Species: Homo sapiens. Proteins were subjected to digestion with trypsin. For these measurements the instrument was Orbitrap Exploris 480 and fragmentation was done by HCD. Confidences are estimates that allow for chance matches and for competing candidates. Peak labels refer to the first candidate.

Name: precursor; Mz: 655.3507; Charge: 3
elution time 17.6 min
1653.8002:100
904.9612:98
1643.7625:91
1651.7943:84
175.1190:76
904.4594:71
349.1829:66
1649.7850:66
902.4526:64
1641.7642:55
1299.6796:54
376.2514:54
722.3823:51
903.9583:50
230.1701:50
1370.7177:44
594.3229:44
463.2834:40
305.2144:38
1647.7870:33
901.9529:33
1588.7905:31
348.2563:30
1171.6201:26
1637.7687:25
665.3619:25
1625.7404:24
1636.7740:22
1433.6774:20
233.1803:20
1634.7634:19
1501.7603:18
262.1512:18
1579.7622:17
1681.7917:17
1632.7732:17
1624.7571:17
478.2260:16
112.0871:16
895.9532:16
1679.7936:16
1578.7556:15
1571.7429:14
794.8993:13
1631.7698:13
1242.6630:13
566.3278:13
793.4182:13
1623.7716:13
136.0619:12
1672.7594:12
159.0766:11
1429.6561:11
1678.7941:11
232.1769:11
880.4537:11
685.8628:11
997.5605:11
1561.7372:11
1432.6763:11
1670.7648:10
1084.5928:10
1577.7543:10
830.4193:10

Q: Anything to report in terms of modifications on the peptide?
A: Yes, the following: a TMTpro tag on the N-terminus and a TMTpro tag on K10.

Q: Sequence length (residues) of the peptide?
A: 14 residues long.

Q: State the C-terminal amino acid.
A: Arginine (R).

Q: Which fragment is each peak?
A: y1 175.1190, y2 262.1512, y3 349.1829, y4 478.2260, y6 997.5605, y7 1084.5928, y8 1171.6201, y9 1242.6630, y10 1299.6796, y11 1370.7177, y11^2 685.8628, y12 1501.7603, y13 1588.7905, y13^2 794.8993, b1 376.2514, b2 463.2834, b3 594.3229, b4 665.3619, b5 722.3823, b6 793.4182, b7 880.4537, a1 348.2563, a3 566.3278, imm. R-NH3 112.0871, cleaved tag 305.2144

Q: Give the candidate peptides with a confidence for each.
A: (tmtpro)-ASMAGASSSK(tmtpro)ESSR
P(correct): 99%

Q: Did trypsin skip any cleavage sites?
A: The missed-cleavage count is 1, with no cut after K10.